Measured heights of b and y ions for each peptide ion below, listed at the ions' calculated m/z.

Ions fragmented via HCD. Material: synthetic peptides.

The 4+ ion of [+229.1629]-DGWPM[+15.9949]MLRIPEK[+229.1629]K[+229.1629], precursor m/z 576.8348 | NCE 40
BEGIN PEAKS
  (320.548, 27) <y(4)³⁺>
  (345.197, 253) <b(1)>
  (367.270, 146) <y(2)²⁺>
  (376.276, 320) <y(1)>
  (402.219, 226) <b(2)>
  (410.276, 27) <y(6)³⁺>
  (431.792, 40) <y(3)²⁺>
  (447.971, 67) <y(7)³⁺>
  (480.318, 999) <y(4)²⁺>
  (491.651, 107) <y(8)³⁺>
  (536.860, 373) <y(5)²⁺>
  (588.298, 839) <b(3)>
  (614.911, 27) <y(6)²⁺>
  (616.810, 13) <b(8)²⁺>
  (654.047, 27) <y(12)³⁺>
  (685.351, 40) <b(4)>
  (733.534, 27) <y(2)>
  (736.973, 40) <y(8)²⁺>
  (810.491, 13) <y(9)²⁺>
  (859.017, 40) <y(10)²⁺>
  (959.629, 160) <y(4)>
  (965.028, 280) <b(12)²⁺>
  (980.567, 27) <y(12)²⁺>
  (1072.713, 27) <y(5)>
END PEAKS

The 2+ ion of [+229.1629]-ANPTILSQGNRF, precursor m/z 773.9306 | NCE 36
BEGIN PEAKS
  (166.086, 40) <y(1)>
  (301.207, 619) <b(1)>
  (322.187, 40) <y(2)>
  (415.250, 809) <b(2)>
  (436.230, 30) <y(3)>
  (493.252, 90) <y(4)>
  (512.303, 50) <b(3)>
  (613.351, 450) <b(4)>
  (621.310, 70) <y(5)>
  (726.435, 559) <b(5)>
  (821.426, 300) <y(7)>
  (839.519, 370) <b(6)>
  (926.551, 150) <b(7)>
  (934.510, 190) <y(8)>
  (1035.558, 150) <y(9)>
  (1054.609, 70) <b(8)>
  (1132.611, 999) <y(10)>
  (1225.674, 100) <b(10)>
  (1246.654, 480) <y(11)>
END PEAKS

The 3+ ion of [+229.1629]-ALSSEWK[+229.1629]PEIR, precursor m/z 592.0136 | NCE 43
BEGIN PEAKS
  (175.119, 639) <y(1)>
  (288.203, 999) <y(2)>
  (301.207, 460) <b(1)>
  (414.291, 320) <b(2)>
  (501.323, 180) <b(3)>
  (514.298, 340) <y(4)>
  (529.321, 90) <y(6)²⁺>
  (588.355, 160) <b(4)>
  (593.843, 30) <y(7)²⁺>
  (630.871, 340) <b(7)²⁺>
  (680.875, 50) <y(9)²⁺>
  (717.398, 440) <b(5)>
  (737.417, 90) <y(10)²⁺>
  (743.919, 100) <b(9)²⁺>
  (800.461, 30) <b(10)²⁺>
  (871.556, 40) <y(5)>
  (903.477, 130) <b(6)>
  (1057.636, 70) <y(6)>
  (1273.710, 40) <y(8)>
  (1360.742, 60) <y(9)>
END PEAKS

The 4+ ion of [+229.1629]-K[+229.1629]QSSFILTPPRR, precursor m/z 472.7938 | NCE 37
BEGIN PEAKS
  (175.119, 240) <y(1)>
  (214.640, 20) <y(3)²⁺>
  (263.166, 210) <y(4)²⁺>
  (294.218, 30) <b(1)²⁺>
  (313.690, 40) <y(5)²⁺>
  (331.220, 10) <y(2)>
  (358.247, 40) <b(2)²⁺>
  (370.232, 40) <y(6)²⁺>
  (401.763, 60) <b(3)²⁺>
  (428.273, 90) <y(3)>
  (445.279, 410) <b(4)²⁺>
  (500.309, 10) <y(8)²⁺>
  (518.813, 999) <b(5)²⁺>
  (525.326, 310) <y(4)>
  (543.825, 10) <y(9)²⁺>
  (572.019, 50) <b(11)³⁺>
  (575.355, 579) <b(6)²⁺>
  (587.341, 20) <y(10)²⁺>
  (626.373, 110) <y(5)>
  (631.897, 160) <b(7)²⁺>
  (651.370, 20) <y(11)²⁺>
  (682.421, 40) <b(8)²⁺>
  (739.457, 70) <y(6)>
  (852.541, 20) <y(7)>
  (889.551, 10) <b(4)>
  (1036.619, 30) <b(5)>
  (1149.703, 10) <b(6)>
END PEAKS